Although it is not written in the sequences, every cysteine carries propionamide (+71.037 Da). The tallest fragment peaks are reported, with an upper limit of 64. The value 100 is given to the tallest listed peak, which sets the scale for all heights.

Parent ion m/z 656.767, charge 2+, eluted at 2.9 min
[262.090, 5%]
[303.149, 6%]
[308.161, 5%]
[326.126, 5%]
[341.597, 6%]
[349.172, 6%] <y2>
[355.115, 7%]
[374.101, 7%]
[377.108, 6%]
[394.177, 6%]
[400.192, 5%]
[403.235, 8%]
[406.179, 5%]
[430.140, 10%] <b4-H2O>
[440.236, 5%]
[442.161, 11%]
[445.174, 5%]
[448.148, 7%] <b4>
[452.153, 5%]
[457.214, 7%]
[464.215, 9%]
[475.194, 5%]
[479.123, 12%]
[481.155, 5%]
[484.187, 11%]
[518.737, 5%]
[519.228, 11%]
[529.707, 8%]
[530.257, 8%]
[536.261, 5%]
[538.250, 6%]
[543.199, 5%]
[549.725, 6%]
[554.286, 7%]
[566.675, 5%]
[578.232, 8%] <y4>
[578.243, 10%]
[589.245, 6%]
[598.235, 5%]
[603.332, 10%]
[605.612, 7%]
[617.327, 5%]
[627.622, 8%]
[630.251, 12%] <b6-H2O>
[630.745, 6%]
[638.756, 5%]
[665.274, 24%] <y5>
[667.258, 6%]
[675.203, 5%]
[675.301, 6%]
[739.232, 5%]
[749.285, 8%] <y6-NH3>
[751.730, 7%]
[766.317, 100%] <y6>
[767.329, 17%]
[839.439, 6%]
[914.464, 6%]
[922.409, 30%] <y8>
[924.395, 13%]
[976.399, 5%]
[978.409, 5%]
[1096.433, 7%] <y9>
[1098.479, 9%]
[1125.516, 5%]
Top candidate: ESCGVTSDNCR
ID confidence: secure, 99%
Molecular formula: C48H81N17O22S2; Monoisotopic mass: 1311.5183 Da; Bond coverage: 7 of 10; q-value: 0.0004; Source protein: Ribonuclease inhibitor (RNH1, P13489); Taxon: Homo sapiens; Termini: one end was not made by the enzyme; Order not fixed by the main ion series: E1-S2, D8-N9, C10-R11

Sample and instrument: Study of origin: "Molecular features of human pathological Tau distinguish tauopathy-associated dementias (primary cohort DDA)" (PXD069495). Organism(s): Homo sapiens. Experimental condition: material: cerebral cortex; clinical group: Alzheimer disease; extract: sarkosyl-insoluble fraction. The enzyme used for digestion was trypsin. The instrument was timsTOF Pro.